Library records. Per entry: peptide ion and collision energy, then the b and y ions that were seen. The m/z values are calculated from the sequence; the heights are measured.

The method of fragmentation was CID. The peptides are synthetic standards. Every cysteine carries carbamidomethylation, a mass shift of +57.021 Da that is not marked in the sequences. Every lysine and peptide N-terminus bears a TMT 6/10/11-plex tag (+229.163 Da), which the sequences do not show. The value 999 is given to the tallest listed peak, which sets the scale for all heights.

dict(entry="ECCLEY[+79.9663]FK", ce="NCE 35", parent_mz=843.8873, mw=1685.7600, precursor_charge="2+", data=[(359.213,420,"b1"),(376.276,440,"y1"),(519.243,250,"b2"),(523.344,350,"y2"),(664.785,40,"y7^2+"),(679.274,410,"b3"),(766.374,999,"y3"),(792.358,410,"b4"),(895.416,90,"y4"),(921.401,769,"b5"),(1008.500,390,"y5"),(1164.430,320,"b6"),(1168.531,90,"y6"),(1311.499,739,"b7"),(1328.562,130,"y7")])

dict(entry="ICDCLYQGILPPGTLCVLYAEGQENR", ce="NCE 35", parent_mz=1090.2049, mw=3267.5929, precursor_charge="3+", data=[(418.204,10,"y3"),(546.263,20,"y4"),(603.284,50,"y5"),(618.312,20,"b3"),(732.327,40,"y6"),(778.343,40,"b4"),(803.364,60,"y7"),(805.386,30,"y14^2+"),(853.912,10,"y15^2+"),(891.427,90,"b5"),(902.438,999,"y16^2+"),(958.980,70,"y17^2+"),(966.428,80,"y8"),(1015.522,70,"y18^2+"),(1044.033,20,"y19^2+"),(1054.490,120,"b6"),(1079.512,20,"y9"),(1108.062,20,"y20^2+"),(1178.580,30,"y10"),(1182.548,30,"b7"),(1189.594,20,"y21^2+"),(1239.570,60,"b8"),(1246.136,10,"y22^2+"),(1326.151,10,"y23^2+"),(1338.611,20,"y11"),(1352.654,70,"b9"),(1451.695,20,"y12"),(1463.680,10,"y25^2+"),(1465.738,390,"b10"),(1562.791,10,"b11"),(1706.817,20,"y15"),(1803.869,110,"y16"),(1916.953,10,"y17")])

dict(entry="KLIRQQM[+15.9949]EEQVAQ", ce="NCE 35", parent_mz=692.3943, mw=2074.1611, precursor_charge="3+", data=[(218.114,50,"y2"),(587.428,559,"b1"),(613.411,20,"b6^2+"),(751.450,50,"b8^2+"),(815.971,150,"b9^2+"),(880.000,659,"b10^2+"),(929.535,979,"b11^2+"),(965.053,999,"b12^2+")])

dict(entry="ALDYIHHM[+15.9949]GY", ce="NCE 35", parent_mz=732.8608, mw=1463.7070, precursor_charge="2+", data=[(301.207,40,"b1"),(386.138,60,"y3"),(387.174,10,"y6^2+"),(414.291,30,"b2"),(471.766,150,"b6^2+"),(523.197,210,"y4"),(526.219,140,"y8^2+"),(529.318,290,"b3"),(540.295,390,"b7^2+"),(582.761,60,"y9^2+"),(613.813,420,"b8^2+"),(642.324,999,"b9^2+"),(660.256,130,"y5"),(692.382,190,"b4"),(773.340,30,"y6"),(805.466,360,"b5"),(936.403,130,"y7"),(942.525,569,"b6"),(1051.430,20,"y8"),(1079.583,80,"b7"),(1164.514,20,"y9")])

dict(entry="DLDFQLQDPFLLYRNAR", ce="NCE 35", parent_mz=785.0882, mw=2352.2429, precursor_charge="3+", data=[(345.197,20,"b1"),(573.308,110,"b3"),(575.330,999,"y9^2+"),(632.844,20,"y10^2+"),(720.377,20,"b4"),(753.415,50,"y12^2+"),(848.435,50,"b5"),(890.978,150,"y14^2+"),(905.532,10,"y7"),(948.492,20,"y15^2+"),(961.519,40,"b6"),(1005.034,10,"y16^2+"),(1054.554,20,"b15^2+"),(1089.578,40,"b7"),(1149.653,20,"y9"),(1204.605,290,"b8"),(1264.680,10,"y10")])